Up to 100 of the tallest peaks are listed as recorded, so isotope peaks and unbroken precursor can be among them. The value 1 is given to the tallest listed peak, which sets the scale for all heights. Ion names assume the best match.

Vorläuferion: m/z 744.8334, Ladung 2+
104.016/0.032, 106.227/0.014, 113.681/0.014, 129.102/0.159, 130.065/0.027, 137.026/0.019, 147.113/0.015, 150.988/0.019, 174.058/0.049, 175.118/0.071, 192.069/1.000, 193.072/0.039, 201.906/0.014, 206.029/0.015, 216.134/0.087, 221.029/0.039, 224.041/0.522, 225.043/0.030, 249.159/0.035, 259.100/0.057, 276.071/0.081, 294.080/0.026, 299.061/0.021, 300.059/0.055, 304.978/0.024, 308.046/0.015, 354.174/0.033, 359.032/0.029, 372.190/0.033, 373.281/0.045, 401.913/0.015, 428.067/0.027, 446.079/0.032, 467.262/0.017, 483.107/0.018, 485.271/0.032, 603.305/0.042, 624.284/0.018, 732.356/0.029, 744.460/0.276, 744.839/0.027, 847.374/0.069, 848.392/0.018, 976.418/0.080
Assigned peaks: 175.118 = y1 | 603.305 = y5 | 732.356 = y6 | 847.374 = y7 | 976.418 = y8
Top candidate: [-17.0265]-QWSKEDEEAVER
Confidence in the match: very likely, 90%
Modifications: cyclisation to pyroglutamate on the N-terminus | Chemical formula: C63H93N17O25 | Monoisotopic mass: 1487.6529 Da | Precursor mass error: -0.4 ppm | Share of listed intensity explained: 9% | Backbone bonds with an ion: 5 of 11 | Protein match: Probable siderophore transport system ATP-binding protein YusV (yusV, O32188) | Location: 113-124 | Precursor neutral mass: 1487.652 Da | Residues whose order the peaks leave open: Q1-K4, E8-E11

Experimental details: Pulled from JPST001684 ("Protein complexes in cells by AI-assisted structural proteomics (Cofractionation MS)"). Biological source: Bacillus subtilis subsp. subtilis str. 168. The sample: strain: 168. Proteolysis was carried out with trypsin. Source instrument: Q Exactive.